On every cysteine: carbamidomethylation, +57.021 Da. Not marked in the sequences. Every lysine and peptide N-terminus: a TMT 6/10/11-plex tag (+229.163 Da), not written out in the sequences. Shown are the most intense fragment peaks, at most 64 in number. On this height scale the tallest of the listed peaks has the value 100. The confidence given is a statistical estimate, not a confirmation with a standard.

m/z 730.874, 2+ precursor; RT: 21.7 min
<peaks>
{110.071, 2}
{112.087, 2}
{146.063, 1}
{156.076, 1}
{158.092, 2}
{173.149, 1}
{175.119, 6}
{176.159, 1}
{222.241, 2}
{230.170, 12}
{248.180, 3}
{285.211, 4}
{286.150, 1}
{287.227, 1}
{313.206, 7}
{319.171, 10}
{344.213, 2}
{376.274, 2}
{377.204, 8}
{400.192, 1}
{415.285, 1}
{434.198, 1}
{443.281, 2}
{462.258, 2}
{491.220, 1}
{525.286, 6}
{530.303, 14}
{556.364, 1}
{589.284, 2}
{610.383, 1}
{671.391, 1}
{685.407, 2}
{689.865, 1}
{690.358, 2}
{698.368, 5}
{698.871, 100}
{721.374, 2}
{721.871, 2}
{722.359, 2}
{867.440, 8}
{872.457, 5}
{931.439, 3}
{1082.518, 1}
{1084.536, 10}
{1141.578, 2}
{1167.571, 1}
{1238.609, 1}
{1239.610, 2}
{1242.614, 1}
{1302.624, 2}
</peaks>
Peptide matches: {"M[+15.9949]PDNIDINAGR": "very likely"}
Mods: oxidation on M1 | Elemental formula: C57[13C]4H102N17[15N]O21S | Calculated mass: 1459.7292 Da | Share of listed intensity explained: 72% | Bonds covered: 4 of 10 | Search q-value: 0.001 | Observed mass: 1459.733 Da
Fragment matches: 112.087 R-NH3 immonium; 158.092 y1-NH3; 175.119 y1; 230.170 intact tag; 286.150 y3-NH3; 377.204 b1; 400.192 y4-NH3; 525.286 b3-CH4SO; 530.303 y5; 589.284 b3; 698.871 p-CH4SO²⁺; 721.871 p-H2O²⁺; 722.359 p-NH3²⁺; 867.440 b6-CH4SO; 872.457 y8; 931.439 b6; 1084.536 y10

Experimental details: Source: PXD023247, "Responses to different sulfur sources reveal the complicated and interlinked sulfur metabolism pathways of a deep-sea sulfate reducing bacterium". This sample is of Oceanidesulfovibrio marinus origin. Experimental condition: run type: fraction series; strain: CS1; material: cells. Proteolysis was carried out with trypsin. Run on Q Exactive Plus, fragmented with HCD.